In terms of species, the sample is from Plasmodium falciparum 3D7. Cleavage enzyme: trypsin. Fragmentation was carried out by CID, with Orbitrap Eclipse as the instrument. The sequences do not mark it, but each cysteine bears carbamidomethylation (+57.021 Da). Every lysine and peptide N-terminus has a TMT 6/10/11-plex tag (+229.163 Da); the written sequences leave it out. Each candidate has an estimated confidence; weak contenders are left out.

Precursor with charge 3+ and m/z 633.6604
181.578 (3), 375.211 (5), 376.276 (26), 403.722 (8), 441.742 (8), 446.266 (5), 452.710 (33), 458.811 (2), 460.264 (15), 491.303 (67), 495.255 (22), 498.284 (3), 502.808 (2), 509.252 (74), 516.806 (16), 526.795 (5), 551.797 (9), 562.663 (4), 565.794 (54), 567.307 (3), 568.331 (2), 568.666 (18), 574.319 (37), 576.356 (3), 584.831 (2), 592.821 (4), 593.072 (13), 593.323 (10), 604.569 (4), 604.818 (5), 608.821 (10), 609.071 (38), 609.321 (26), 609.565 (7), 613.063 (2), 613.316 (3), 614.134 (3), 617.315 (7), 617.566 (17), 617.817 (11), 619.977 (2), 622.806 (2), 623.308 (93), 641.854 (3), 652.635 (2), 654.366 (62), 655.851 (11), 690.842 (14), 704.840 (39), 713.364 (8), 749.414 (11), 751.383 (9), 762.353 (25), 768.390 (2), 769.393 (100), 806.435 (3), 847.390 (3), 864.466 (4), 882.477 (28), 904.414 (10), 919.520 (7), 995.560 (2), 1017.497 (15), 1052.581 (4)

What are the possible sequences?
* HAES(ph)IGLLDYDK (secure, 99%)

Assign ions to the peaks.
376.276 y1 | 491.303 y2 | 654.366 y3 | 769.393 y4 | 882.477 y5 | 441.742 y5 2+ | 995.560 y6 | 498.284 y6 2+ | 1052.581 y7 | 526.795 y7 2+ | 567.307 b3 | 847.390 b5 | 904.414 b6 | 452.710 b6 2+ | 1017.497 b7 | 509.252 b7 2+ | 565.794 b8 2+ | 623.308 b9 2+ | 704.840 b10 2+ | 762.353 b11 2+ | 751.383 y4-H2O | 864.466 y5-H2O | 749.414 b5-H3PO4 | 375.211 b5-H3PO4 2+ | 806.435 b6-H3PO4 | 403.722 b6-H3PO4 2+ | 919.520 b7-H3PO4 | 460.264 b7-H3PO4 2+ | 516.806 b8-H3PO4 2+ | 574.319 b9-H3PO4 2+ | 655.851 b10-H3PO4 2+ | 713.364 b11-H3PO4 2+

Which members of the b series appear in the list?
b3, b5, b6, b7, b8, b9, b10 and b11.

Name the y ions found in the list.
y1, y2, y3, y4, y5, y6 and y7.

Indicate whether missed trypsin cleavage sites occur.
None.